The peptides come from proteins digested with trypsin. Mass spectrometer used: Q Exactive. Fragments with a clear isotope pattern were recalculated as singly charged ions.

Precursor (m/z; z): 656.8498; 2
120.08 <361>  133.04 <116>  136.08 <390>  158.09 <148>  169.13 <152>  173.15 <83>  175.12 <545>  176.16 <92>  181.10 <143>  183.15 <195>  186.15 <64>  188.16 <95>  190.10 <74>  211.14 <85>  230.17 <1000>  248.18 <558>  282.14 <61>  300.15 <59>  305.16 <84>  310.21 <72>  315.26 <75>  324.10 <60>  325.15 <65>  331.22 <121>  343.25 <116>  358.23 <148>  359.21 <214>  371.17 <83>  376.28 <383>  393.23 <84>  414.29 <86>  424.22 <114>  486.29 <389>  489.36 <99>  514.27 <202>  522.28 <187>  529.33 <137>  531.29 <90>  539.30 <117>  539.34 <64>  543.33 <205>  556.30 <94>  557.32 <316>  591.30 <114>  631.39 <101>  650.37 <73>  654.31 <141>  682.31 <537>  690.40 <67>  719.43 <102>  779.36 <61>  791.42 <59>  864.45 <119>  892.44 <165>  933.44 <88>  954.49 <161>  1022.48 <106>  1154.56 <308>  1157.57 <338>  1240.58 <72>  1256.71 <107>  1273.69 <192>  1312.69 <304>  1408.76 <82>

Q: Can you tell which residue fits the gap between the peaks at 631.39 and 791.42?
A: gap=160.03; residue=cysteine (C) with carbamidomethylation; residue mass=160.03

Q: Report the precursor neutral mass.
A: That works out to 1311.685 Da: (m/z − 1.00728) × 2.

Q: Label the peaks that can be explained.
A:
y1 +R: 175.12
y5: 631.39
y6 +C(cam): 791.42
y7 +Y: 954.49
b1 +(tmt)-E: 359.21
b2 +Y: 522.28
b3 +C(cam): 682.31
b4 +P: 779.36
b5 +L: 892.44
y1-NH3: 158.09
y2-NH3: 305.16
a1: 331.22
a3: 654.31
a5: 864.45
precursor: 1312.69
internal PLV: 310.21
internal C(cam)PL: 371.17
immonium F: 120.08
immonium C(cam): 133.04
immonium Y: 136.08
intact tag: 230.17

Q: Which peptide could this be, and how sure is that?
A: (tmt)-EYC(cam)PLVFR (secure, 99%)